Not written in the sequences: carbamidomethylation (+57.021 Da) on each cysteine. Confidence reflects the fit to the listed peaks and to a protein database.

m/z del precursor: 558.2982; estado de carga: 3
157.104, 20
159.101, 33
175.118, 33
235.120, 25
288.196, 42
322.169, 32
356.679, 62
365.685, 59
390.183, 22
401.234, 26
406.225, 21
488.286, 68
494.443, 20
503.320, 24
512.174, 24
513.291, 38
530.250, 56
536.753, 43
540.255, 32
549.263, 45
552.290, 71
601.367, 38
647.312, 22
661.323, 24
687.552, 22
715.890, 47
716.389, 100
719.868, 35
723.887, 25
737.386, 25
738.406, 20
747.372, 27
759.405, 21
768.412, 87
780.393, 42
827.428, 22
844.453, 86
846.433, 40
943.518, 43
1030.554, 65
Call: HPTGHLSVQDIAELR
Confidence in the match: 99%
Not ruled out: none found
PTMs: none | Elemental formula: C72H117N23O23 | Calculated monoisotopic mass: 1671.8693 Da | Precursor mass error: +2.1 ppm | Explained intensity: 55% | Bond coverage: 10 of 14 | Protein: Signal peptidase (TGME49_214090, S8EZH5) | Protein positions: 1028-1042 | Neutral mass: 1671.873 Da | Residues whose order the peaks leave open: T3-H5, A12-L14
Assigned peaks:
175.118,y1
235.120,b2
322.169,b6++
356.679,b7-H2O++
365.685,b7++
488.286,y4
530.250,b5
552.290,p-H2O+++
601.367,y5
716.389,y6
759.405,y14-H2O++
768.412,y14++
827.428,y7-NH3
844.453,y7
943.518,y8
1030.554,y9

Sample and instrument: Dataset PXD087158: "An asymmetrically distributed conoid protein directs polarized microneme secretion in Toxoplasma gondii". This one is from Toxoplasma gondii ME49. Sample conditions: extract: streptavidin enrichment of biotinylated proteins, in-gel tryptic digest. Digestion protease: trypsin.